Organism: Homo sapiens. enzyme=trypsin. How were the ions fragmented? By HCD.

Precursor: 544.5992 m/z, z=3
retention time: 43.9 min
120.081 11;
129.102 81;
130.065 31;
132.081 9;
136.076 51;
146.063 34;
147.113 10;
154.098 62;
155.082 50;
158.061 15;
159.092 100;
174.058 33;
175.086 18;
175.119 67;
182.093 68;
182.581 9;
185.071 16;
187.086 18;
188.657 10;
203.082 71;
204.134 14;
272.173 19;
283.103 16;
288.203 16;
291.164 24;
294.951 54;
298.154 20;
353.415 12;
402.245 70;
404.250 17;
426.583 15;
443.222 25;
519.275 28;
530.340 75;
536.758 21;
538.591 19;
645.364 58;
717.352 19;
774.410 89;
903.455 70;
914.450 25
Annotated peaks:
  175.119 y1+ +R
  288.203 y2+ +L
  402.245 y3+ +N
  530.340 y4+ +K
  645.364 y5+ +D
  774.410 y6+ +E
  903.455 y7+ +E
  443.222 y7-H2O++
  536.758 y8-NH3++
  538.591 precursor-H2O+++
  159.092 imm. W
Best candidate: [Carbamyl]-Q[Deamidated]AWLWEEDKNLR (98%)
Modified residues: carbamylation on the N-terminus and deamidation on Q1; Calculated monoisotopic mass: 1630.7740 Da; Intensity explained: 42%; Cleavages seen: 7 of 11; From protein: Telomeric repeat-binding factor 1 (TERF1, P54274); Taxon: Homo sapiens; Neutral mass: 1630.776 Da